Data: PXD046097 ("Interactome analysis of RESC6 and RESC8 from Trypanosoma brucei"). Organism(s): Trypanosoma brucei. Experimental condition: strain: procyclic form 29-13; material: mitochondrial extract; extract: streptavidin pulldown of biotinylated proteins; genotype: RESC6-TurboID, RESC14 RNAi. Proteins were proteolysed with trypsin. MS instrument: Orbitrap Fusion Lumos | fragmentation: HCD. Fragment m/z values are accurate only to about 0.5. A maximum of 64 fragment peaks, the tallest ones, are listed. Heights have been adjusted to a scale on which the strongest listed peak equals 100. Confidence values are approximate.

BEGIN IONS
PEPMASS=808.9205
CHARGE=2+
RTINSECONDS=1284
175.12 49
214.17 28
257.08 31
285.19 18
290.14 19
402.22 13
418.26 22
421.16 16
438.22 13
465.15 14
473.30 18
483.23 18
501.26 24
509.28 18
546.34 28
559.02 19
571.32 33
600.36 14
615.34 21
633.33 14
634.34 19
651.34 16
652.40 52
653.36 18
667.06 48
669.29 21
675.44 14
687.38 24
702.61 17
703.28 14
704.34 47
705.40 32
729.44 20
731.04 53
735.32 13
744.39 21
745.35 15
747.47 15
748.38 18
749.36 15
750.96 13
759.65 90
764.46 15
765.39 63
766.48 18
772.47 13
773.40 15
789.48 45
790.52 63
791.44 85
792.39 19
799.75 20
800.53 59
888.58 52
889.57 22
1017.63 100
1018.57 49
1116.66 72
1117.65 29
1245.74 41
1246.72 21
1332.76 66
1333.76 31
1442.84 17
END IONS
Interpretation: VGGASEVEVNEKKDR (0.99)
Modifications: none; Precursor error: +6.1 ppm; Matched intensity: 55%; Backbone bonds with an ion: 14 of 14; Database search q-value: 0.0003; Source protein: Chaperonin HSP60, mitochondrial (HSP60, Q37683); Location: 391-405; Organism: Trypanosoma brucei
Peaks accounted for:
1017.63 y8
759.65 y14^2
1116.66 y9
1332.76 y11
731.04 y13^2
888.58 y7
175.12 y1
1018.57 y8 M+1
667.06 y11^2
789.48 y6
1245.74 y10
1333.76 y11 M+1
1117.65 y9 M+1
214.17 b3
546.34 y4
501.26 b6
889.57 y7 M+1
418.26 y3
1246.72 y10 M+1
729.44 b8
559.02 y9^2
290.14 y2
509.28 y8^2
483.23 b6-18
285.19 b4
473.30 a6
702.61 y12^2
1442.84 b14
600.36 b7
675.44 y5
772.47 y6-17